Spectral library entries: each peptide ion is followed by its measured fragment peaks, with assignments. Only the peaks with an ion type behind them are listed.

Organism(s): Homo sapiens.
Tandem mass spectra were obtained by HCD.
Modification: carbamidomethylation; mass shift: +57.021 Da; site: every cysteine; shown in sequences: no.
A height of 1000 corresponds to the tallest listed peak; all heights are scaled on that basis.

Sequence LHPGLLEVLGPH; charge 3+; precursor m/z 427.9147
110.07|554 imm H
127.09|64 PG-CO internal
155.08|227 PG internal
156.08|936 y1
223.15|47 a2
235.12|470 y2-H2O
243.13|55 LE internal
251.15|687 b2
253.13|483 y2
268.17|396 PGL internal
292.14|78 y3-H2O
310.15|1000 y3
381.25|167 PGLL internal
405.22|165 b4
423.24|767 y4
490.31|81 a5
510.29|273 PGLLE internal
518.31|356 b5
522.30|245 y5
631.40|226 b6
633.33|153 y6-H2O
651.34|87 y6
760.44|388 b7
859.51|54 b8
Assignment confidence: 99%